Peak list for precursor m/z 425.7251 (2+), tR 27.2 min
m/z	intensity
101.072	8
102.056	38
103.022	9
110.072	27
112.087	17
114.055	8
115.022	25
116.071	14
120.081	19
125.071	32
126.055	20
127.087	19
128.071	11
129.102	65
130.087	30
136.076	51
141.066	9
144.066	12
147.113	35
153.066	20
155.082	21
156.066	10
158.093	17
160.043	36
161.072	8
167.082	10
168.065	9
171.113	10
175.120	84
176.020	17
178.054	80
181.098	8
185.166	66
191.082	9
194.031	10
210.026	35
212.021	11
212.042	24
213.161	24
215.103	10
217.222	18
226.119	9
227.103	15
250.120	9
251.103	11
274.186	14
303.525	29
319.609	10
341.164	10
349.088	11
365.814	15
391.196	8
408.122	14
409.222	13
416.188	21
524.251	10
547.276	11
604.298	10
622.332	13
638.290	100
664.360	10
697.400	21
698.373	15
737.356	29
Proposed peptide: IVNDYAR
Probability: 95%
Modified residues: none; Monoisotopic mass: 849.4345 Da; Intensity explained: 30%; Bond coverage: 5 of 6
What each peak is: 112.087 (imm(R-NH3)), 136.076 (imm(Y)), 158.093 (y1-NH3+), 175.120 (y1+), 185.166 (a2+), 213.161 (b2+), 409.222 (y3+), 524.251 (y4+), 638.290 (y5+), 737.356 (y6+)

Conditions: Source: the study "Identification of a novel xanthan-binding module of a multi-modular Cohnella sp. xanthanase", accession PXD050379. The analysed material came from Cohnella sp. The sample: strain: 56 VKM B-36720; genome: JAZDQE000000000; material: culture supernatant (secretome); extract: in-gel tryptic digest. Protein cleavage by trypsin. Peptides were fragmented with HCD and the spectra were recorded on Q Exactive HF.